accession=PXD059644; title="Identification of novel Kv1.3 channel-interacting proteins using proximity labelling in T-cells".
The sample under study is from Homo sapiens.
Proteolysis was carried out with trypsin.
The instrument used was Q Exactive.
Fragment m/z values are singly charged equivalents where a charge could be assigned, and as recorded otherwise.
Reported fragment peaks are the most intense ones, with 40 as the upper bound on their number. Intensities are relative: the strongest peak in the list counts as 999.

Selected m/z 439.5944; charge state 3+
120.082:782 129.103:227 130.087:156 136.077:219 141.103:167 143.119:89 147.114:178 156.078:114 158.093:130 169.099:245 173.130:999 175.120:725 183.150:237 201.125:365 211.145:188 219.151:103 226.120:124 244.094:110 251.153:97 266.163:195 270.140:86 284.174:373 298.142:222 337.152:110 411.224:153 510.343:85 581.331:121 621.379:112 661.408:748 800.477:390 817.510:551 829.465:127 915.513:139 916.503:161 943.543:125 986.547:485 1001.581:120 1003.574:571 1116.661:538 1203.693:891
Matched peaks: y1 +R at 175.120; y5 at 661.408; y6 +R at 817.510; y8 +AD at 1003.574; y9 +I at 1116.661; y10 +S at 1203.693; b2 +LS at 201.125; y1-NH3 at 158.093; y6-NH3 at 800.477; y7-NH3 at 915.513; y8-NH3 at 986.547; a2 at 173.130; internal PL-CO at 183.150; internal PL at 211.145; immonium Y at 136.077
Peptide: LSIADRPLYLR (99%)
Mods: none
Mass error: +0.1 ppm
Matched intensity: 62%
From protein: Ras association domain-containing protein 5 (RASSF5, Q8WWW0)
Protein's organism: Homo sapiens